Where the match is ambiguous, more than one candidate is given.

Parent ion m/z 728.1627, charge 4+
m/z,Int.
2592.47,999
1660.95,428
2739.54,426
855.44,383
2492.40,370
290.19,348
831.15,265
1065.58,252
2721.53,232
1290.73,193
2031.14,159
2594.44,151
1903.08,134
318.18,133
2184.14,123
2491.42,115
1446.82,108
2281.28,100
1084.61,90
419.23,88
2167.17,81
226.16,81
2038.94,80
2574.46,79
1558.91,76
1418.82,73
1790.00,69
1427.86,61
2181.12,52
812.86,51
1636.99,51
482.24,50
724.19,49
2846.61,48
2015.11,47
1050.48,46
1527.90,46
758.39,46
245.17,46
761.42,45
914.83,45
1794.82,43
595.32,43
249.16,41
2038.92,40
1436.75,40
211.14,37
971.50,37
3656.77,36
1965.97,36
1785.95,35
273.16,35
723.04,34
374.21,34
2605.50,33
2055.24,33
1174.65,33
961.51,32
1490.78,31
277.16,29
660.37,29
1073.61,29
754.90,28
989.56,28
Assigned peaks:
- 482.24: y4
- 595.32: y5 +I
- 758.39: y6 +Y
- 855.44: y7 +P
- 1065.58: y9 +PI
- 1290.73: y11 +PK
- 1418.82: y12 +K
- 1660.95: y14 +LE
- 1790.00: y15 +E
- 1903.08: y16 +I
- 2031.14: y17 +Q
- 1084.61: y18²⁺ +H
- 2281.28: y19 +L
- 2491.42: y21 +PL
- 831.15: y21³⁺
- 2592.47: y22 +T
- 2739.54: y23 +F
- 318.18: b2 +[Carbamidomethyl]-IF
- 419.23: b3 +T
- 2721.53: y23-H2O
- 989.56: b8-H2O
- 2574.46: b21-NH3
- 290.19: a2
- 211.14: PL internal
- 226.16: KP internal
- 249.16: YI-CO internal
- 277.16: YI internal
- 374.21: IPY internal
ID: [Carbamidomethyl]-IFTPLLHQIELEKPKPIPYIYGSR (confidence 0.80); another sequence or form (confidence 0.20)
Precursor neutral mass: 2908.622 Da

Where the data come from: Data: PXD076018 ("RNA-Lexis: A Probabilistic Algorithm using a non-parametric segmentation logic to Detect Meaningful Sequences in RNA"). Sample origin: Homo sapiens. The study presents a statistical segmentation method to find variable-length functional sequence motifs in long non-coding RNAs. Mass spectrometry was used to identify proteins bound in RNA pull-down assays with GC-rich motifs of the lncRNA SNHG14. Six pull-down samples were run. The digesting enzyme was trypsin. Tandem mass spectra were obtained on Orbitrap Exploris 480. These are deconvoluted peaks, so an ion of higher charge, the precursor included, can appear at its 1+ m/z.